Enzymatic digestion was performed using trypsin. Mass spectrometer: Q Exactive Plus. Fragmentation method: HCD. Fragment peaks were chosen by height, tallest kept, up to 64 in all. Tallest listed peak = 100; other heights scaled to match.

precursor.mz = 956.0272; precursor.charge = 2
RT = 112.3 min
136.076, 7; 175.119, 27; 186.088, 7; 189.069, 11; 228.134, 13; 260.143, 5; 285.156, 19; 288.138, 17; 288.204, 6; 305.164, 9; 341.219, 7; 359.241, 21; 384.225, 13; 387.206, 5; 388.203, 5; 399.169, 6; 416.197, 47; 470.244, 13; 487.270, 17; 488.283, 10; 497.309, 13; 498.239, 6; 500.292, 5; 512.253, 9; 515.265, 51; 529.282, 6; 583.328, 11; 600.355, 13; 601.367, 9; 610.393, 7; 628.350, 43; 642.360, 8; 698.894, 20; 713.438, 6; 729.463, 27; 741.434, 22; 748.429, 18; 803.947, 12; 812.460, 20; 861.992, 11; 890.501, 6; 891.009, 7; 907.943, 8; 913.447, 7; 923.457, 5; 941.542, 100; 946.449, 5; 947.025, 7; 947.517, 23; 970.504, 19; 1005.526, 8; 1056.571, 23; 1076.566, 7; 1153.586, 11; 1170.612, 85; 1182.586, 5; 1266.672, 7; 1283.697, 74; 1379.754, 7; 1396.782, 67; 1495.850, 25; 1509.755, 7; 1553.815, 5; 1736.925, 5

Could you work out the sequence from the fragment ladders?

The 2+ precursor at m/z 956.0272 corresponds to a neutral mass of 1910.040 Da.

The y-ion series, read from the C-terminus, with a start of 19.018 (water plus a proton):
y1 175.119: +156.101 = R
y2 288.204: +113.085 = L/I
y3 359.241: +71.037 = A
y4 488.283: +129.042 = E
y5 601.367: +113.084 = L/I
y6 729.463: +128.096 = K
y8 941.542: +212.079 = a gap (could be D + P, in either order)
y9 1056.571: +115.029 = D
y10 1170.612: +114.041 = N
y11 1283.697: +113.085 = L/I
y12 1396.782: +113.085 = L/I
y13 1495.850: +99.068 = V
Gap from the last y ion to MH+: 415.20 = an unassigned stretch

b ladder from the N-terminus, baseline proton = 1.007:
b2 189.069: +188.062 = a gap (could be G + M, or S + T, in either order)
b3 288.138: +99.069 = V
b4 416.197: +128.059 = Q
b5 515.265: +99.068 = V
b6 628.350: +113.085 = L/I
b7 741.434: +113.084 = L/I
b9 970.504: +229.070 = a gap (could be D + N, in either order)
b11 1182.586: +212.082 = a gap (could be D + P, in either order)
b 1736.925: +554.339 = an unassigned stretch
Final b -> MH+ less water: 156.11 = R

So far the sequence reads [188.062 Da]VQVLLND[212.082 Da]KLEALR, with masses in place of the unread parts. Read L as L or I.

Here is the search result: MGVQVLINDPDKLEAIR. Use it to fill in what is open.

The gap of 188.062 is MG, calculated 188.062.
The gap of 212.082 is PD, calculated 212.080.
The peptide's calculated mass is 1910.030 Da.

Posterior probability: 99%
Ion assignments: 175.12 (y1), 189.07 (b2), 228.13 (VQ internal), 260.14 (a3), 285.16 (GVQ internal), 288.14 (b3), 288.20 (y2), 341.22 (QVL internal), 359.24 (y3), 384.23 (GVQV internal), 388.20 (a4), 399.17 (b4-NH3), 416.20 (b4), 487.27 (a5), 488.28 (y4), 498.24 (b5-NH3), 515.27 (b5), 600.36 (a6), 601.37 (y5), 628.35 (b6), 698.89 (y12^2+), 713.44 (a7), 729.46 (y6), 741.43 (b7), 748.43 (y13^2+), 803.95 (y14-NH3^2+), 812.46 (y14^2+), 861.99 (y15^2+), 890.50 (y16^2+), 891.01 (y16^2+ 13C), 941.54 (y8), 947.03 (precursor-H2O^2+), 947.52 (precursor-NH3^2+), 970.50 (b9), 1056.57 (y9), 1153.59 (y10-NH3), 1170.61 (y10), 1182.59 (b11), 1266.67 (y11-NH3), 1283.70 (y11), 1379.75 (y12-NH3), 1396.78 (y12), 1495.85 (y13), 1736.93 (b16)